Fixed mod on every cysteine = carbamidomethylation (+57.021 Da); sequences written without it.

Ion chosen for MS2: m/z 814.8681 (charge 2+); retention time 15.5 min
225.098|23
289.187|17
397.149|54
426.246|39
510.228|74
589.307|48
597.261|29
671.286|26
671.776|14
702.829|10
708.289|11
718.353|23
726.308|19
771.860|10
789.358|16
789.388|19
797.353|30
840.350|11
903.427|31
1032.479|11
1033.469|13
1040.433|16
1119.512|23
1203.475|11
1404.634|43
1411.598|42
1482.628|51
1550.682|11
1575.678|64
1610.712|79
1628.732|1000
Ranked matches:
  SHGDLSENAEYHAAK - 99%
Molecular formula: C68H101N21O26
Calculated monoisotopic mass: 1627.7227 Da
Error: -0.6 ppm
Intensity explained: 86%
Cleavages seen: 12 of 14
Protein match: Transcription elongation factor GreA (greA, B8H1V7)
Organism: Caulobacter vibrioides
Measured neutral mass: 1627.722 Da
Order not fixed by the main ion series: S1-H2, G3-D4
Matched peaks: 1628.732 precursor; 510.228 b5; 397.149 b4; 1482.628 b14; 589.307 y5; 1404.634 y13; 1411.598 b13; 426.246 y4; 903.427 y8; 597.261 b6; 1119.512 y10; 225.098 b2; 718.353 y6; 789.388 y7; 726.308 b7; 289.187 y3; 1040.433 b10; 1203.475 b11; 840.350 b8; 708.289 b7-18; 1032.479 y9; 702.829 y13(2+)

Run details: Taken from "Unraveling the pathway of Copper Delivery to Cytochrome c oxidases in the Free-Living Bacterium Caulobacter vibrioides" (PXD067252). Source species: Caulobacter vibrioides NA1000. Sample details: strain: NA1000; material: whole cells. Proteolysis was carried out with trypsin. The experiment used timsTOF Pro as its mass spectrometer.